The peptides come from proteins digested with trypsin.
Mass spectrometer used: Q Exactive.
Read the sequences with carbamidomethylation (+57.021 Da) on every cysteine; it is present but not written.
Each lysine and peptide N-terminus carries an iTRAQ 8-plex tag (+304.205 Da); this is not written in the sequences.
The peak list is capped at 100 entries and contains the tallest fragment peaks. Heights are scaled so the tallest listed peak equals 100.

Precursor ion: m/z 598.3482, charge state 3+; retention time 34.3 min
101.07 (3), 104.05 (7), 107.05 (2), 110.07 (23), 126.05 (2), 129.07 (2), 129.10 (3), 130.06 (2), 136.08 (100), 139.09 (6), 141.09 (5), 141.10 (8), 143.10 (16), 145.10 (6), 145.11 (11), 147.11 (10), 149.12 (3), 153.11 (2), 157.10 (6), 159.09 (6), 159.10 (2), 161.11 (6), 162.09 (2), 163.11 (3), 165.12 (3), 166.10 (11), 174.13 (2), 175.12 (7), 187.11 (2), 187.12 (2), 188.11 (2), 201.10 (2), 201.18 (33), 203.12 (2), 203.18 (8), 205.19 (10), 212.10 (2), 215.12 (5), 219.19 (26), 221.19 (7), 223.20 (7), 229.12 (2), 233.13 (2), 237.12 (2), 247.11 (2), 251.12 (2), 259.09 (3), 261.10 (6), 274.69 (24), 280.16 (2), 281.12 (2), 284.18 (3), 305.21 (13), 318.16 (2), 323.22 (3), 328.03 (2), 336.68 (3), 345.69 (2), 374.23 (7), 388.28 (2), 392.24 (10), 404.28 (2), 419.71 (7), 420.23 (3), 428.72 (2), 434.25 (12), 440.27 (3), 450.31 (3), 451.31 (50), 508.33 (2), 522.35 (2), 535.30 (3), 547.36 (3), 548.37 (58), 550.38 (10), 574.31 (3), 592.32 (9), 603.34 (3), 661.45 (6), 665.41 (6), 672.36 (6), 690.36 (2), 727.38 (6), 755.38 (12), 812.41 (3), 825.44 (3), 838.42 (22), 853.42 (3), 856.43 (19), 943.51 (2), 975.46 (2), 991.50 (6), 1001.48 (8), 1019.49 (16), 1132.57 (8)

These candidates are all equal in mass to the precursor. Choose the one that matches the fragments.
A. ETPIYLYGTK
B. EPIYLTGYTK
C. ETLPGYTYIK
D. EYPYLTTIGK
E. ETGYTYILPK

E; ETGYTYILPK. Matched ions (b and y): 3 for A, 2 for B, 3 for C, 3 for D and 11 for E.

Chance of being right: 0.99
Peak identities: {"imm. Y": 136.08, "y2++": 274.69, "b1+": 434.25, "y1+": 451.31, "b2+": 535.30, "y2+": 548.37, "b3-H2O+": 574.31, "b3+": 592.32, "y3+": 661.45, "a4+": 727.38, "b4+": 755.38, "b5-H2O+": 838.42, "b5+": 856.43, "b6-H2O+": 1001.48, "b6+": 1019.49, "b7+": 1132.57}